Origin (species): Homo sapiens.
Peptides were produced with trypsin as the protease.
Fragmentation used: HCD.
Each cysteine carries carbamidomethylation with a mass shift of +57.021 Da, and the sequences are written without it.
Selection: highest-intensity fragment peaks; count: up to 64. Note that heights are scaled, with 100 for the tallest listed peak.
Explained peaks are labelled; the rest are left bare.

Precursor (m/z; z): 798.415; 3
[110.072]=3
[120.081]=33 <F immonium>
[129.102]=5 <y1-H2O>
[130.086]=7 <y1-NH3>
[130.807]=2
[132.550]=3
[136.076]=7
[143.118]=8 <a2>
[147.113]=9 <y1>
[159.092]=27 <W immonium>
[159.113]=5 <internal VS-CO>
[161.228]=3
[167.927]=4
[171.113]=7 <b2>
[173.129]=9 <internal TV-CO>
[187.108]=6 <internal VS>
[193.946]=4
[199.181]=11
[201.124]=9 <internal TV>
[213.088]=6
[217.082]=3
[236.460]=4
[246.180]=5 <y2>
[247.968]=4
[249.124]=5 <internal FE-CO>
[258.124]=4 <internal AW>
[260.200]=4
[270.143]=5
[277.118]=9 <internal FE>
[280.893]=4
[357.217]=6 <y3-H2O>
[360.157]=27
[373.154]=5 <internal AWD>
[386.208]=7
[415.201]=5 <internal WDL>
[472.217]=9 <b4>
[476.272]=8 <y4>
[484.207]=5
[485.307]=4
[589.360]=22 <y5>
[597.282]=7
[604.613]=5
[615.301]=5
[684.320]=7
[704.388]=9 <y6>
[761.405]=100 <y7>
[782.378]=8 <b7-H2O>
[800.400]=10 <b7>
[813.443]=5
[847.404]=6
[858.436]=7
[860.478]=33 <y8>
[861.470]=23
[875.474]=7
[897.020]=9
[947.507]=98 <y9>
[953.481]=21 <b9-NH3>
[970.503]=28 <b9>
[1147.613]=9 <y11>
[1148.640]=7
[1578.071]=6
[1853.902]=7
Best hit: VAWDLNTGIFETVSVGDLTEVK
Match confidence: 99%
Mods: none | Intensity explained: 71% | Taxon: Homo sapiens | Order taken from the database: V1-A2, W3-D4, L5-T7, G8-I9, F10-E11, T12-V13, T19-E20